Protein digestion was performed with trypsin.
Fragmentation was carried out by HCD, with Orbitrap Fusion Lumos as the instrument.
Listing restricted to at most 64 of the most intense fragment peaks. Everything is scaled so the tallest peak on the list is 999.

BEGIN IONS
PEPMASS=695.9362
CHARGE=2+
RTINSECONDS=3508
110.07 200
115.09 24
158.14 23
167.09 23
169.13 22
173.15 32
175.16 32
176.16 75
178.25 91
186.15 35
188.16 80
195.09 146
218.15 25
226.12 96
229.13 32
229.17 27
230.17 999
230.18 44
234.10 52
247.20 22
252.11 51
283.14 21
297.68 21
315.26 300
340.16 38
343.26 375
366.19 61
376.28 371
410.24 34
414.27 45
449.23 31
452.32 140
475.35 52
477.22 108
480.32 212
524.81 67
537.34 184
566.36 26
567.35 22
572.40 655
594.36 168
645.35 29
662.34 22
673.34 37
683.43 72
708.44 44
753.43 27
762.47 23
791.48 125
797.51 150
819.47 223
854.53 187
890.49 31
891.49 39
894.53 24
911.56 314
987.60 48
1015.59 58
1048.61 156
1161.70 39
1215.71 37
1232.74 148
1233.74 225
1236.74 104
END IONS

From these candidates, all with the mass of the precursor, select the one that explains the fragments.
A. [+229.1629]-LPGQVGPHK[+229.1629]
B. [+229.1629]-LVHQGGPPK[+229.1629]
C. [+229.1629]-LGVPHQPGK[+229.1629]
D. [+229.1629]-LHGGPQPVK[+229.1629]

D: [+229.1629]-LHGGPQPVK[+229.1629]. Tally of matched b and y ions: 6 for A, 5 for B, 5 for C and 16 for D.

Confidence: very high, 99%
Annotation: 230.17 (tag ion), 572.40 (y3), 343.26 (b1), 376.28 (y1), 911.56 (y7), 315.26 (a1), 819.47 (b6), 480.32 (b2), 110.07 (Imm-H), 854.53 (y6), 537.34 (b3), 594.36 (b4), 1048.61 (y8), 797.51 (y5), 195.09 (int HG), 452.32 (a2), 791.48 (a6), 226.12 (int PQ), 683.43 (y4-NH3), 524.81 (y8²⁺), 1015.59 (b8), 475.35 (y2), 252.11 (int HGG), 987.60 (a8), 340.16 (int GGPQ), 410.24 (b6²⁺), 566.36 (a4), 894.53 (y7-NH3), 167.09 (int HG-CO), 283.14 (int GPQ), 297.68 (b4²⁺)